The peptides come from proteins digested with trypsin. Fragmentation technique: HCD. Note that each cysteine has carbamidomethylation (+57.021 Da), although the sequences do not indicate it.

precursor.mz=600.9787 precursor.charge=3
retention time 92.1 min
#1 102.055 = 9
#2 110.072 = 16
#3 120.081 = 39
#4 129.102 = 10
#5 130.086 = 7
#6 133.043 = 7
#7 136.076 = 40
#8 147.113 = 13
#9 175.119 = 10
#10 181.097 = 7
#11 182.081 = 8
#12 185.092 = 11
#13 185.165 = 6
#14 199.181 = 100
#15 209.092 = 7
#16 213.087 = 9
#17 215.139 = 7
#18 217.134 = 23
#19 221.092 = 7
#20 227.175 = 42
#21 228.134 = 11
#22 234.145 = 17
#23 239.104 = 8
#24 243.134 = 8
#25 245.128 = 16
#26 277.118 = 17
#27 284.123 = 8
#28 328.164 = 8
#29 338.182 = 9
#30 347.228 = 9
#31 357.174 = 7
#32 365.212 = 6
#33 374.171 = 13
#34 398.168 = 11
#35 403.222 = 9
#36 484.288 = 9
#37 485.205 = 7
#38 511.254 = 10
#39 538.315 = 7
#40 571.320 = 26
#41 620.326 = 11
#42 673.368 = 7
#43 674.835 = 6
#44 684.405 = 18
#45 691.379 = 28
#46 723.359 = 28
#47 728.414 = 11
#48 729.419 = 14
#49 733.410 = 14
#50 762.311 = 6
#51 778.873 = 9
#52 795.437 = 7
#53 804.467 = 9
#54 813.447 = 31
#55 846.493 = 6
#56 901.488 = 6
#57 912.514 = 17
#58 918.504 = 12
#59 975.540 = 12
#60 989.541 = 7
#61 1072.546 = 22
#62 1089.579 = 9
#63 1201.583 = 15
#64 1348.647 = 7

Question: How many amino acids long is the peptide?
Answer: It has 15 residues.

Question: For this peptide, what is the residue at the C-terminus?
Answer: K = lysine.

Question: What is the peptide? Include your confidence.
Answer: IIEPFECVEISHISK
Match confidence: very high

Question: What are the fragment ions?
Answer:
- 102.055: imm(E)
- 110.072: imm(H)
- 120.081: imm(F)
- 129.102: y1-H2O
- 130.086: y1-NH3
- 133.043: imm(C(cam))
- 147.113: y1
- 199.181: a2
- 215.139: internal-IE-CO
- 217.134: internal-PF-CO
- 227.175: b2
- 234.145: y2
- 243.134: internal-IE
- 245.128: internal-PF
- 277.118: internal-FE
- 338.182: internal-ISH
- 347.228: y3
- 374.171: internal-EPF
- 484.288: y4
- 571.320: y5
- 674.835: y11++
- 684.405: y6
- 723.359: y12++
- 762.311: internal-PFECVE
- 778.873: y13-H2O++
- 795.437: y7-H2O
- 813.447: y7
- 912.514: y8
- 1072.546: y9
- 1201.583: y10
- 1348.647: y11

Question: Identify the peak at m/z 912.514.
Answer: The peak at m/z 912.514 is the ion y8, which here means the last 8 residues (VEISHISK), charge 1+.

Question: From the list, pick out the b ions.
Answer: b2.